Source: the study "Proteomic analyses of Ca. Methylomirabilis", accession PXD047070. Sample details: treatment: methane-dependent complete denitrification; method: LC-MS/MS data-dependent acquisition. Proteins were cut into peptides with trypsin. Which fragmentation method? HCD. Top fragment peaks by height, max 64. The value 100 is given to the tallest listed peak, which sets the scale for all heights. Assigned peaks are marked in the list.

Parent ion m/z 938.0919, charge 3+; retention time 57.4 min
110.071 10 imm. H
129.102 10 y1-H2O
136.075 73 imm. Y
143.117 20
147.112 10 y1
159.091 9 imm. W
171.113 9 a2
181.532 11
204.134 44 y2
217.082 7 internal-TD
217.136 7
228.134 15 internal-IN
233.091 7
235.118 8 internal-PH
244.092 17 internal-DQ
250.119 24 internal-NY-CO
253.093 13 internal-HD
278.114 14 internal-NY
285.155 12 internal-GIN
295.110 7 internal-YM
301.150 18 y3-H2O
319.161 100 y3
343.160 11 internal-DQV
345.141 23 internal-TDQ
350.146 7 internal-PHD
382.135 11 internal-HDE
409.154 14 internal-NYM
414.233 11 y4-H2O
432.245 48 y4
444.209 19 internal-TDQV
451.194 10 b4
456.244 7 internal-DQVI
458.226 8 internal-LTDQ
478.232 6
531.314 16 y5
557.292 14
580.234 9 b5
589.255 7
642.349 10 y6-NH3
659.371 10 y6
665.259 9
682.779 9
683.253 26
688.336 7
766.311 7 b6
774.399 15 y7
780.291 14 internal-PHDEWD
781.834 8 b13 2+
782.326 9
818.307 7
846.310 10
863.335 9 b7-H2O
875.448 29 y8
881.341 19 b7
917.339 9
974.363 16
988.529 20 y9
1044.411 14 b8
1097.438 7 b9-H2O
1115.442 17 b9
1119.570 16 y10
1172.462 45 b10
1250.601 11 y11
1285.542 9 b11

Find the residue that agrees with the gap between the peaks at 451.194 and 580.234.
That is a gap of 129.040, so it matches glutamate (E) (residue mass 129.043).

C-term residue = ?
It is lysine (K).

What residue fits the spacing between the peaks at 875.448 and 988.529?
The two peaks differ by 113.081; this matches leucine or isoleucine (L/I), residue mass 113.084.

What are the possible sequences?
TPHDEWDYAGINYMMLTDQVIN[+0.9840]GK
Estimated confidence: 0.99

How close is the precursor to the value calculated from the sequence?
Error in ppm: +0.7 (calculated m/z 938.0913).

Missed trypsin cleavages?
Count: 0.